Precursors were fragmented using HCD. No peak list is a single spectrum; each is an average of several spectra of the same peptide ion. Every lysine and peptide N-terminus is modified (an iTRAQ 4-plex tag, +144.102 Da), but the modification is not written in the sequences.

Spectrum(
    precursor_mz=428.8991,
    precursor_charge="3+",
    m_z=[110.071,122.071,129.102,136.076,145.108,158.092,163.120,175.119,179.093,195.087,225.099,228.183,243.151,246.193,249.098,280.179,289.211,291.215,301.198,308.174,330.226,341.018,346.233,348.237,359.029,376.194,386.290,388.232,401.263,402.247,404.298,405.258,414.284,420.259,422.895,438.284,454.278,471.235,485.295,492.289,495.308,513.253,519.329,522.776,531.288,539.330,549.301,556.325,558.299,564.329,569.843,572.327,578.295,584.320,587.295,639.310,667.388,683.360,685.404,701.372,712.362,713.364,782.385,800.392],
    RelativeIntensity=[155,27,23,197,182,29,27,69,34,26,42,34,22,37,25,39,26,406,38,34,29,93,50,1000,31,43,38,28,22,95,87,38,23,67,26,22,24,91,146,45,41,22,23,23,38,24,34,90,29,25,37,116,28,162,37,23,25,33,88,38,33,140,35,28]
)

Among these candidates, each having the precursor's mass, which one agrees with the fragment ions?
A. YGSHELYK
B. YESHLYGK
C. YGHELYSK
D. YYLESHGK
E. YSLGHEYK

(D)
Ion matches (b and y): 3 for A, 3 for B, 2 for C, 11 for D and 3 for E.

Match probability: 99%
Peak assignments: 291.22 is y1+, 348.24 is y2+, 485.30 is y3+, 243.15 is y3++, 572.33 is y4+, 701.37 is y5+, 308.17 is b1+, 471.24 is b2+, 584.32 is b3+, 713.36 is b4+, 800.39 is b5+, 330.23 is y2-H2O+, 683.36 is y5-H2O+, 782.39 is b5-H2O+, 280.18 is a1+, 556.33 is a3+, 422.90 is p-H2O+++, 195.09 is internal HG, 225.10 is internal SH, 110.07 is H immonium, 136.08 is Y immonium, 145.11 is whole tag